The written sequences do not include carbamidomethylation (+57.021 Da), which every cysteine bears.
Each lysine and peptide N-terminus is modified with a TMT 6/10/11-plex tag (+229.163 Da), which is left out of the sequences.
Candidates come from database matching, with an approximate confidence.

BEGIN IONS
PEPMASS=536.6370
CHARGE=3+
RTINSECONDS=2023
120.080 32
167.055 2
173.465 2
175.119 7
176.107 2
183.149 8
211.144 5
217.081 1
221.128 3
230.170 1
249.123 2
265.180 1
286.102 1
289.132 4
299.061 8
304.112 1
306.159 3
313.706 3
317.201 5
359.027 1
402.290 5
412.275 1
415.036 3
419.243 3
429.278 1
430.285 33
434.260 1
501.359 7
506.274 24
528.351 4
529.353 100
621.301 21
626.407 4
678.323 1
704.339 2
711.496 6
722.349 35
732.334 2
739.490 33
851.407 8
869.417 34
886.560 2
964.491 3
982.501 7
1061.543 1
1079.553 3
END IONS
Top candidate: SLVPLFTDSIMR [99%]
Modified residues: only the fixed ones | Precursor error: -4.0 ppm | Source protein: Presequence protease, mitochondrial (CTHT_0066280, G0SGG8) | Neutral mass: 1606.889 Da | Order not shown by the fragments: none
Identified fragments: F immonium at 120.080 | y(1) at 175.119 | int. PL-CO at 183.149 | int. PL at 211.144 | int. TD at 217.081 | int. FT-CO at 221.128 | cleaved tag at 230.170 | int. FT at 249.123 | int. TDS-H2O at 286.102 | y(2)-NH3 at 289.132 | int. TDS at 304.112 | y(2) at 306.159 | b(1) at 317.201 | a(2) at 402.290 | b(2)-H2O at 412.275 | y(3) at 419.243 | b(2) at 430.285 | a(3) at 501.359 | y(4) at 506.274 | b(3) at 529.353 | y(5) at 621.301 | b(4) at 626.407 | y(6)-H2O at 704.339 | a(5) at 711.496 | y(6) at 722.349 | b(5) at 739.490 | y(7)-H2O at 851.407 | y(7) at 869.417 | b(6) at 886.560 | y(8)-H2O at 964.491 | y(8) at 982.501 | y(9)-H2O at 1061.543 | y(9) at 1079.553

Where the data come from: The material is from Thermochaetoides thermophila. Experimental condition: strain: CGMCC 3.17990; material: mycelium; medium: CCM medium; time: 3 days growth; temperature: 30, 50 and 55 °C mixed in one TMT set; fraction: 10. Proteins were cut into peptides with trypsin. The instrument was Q Exactive Plus, and the fragmentation method was HCD.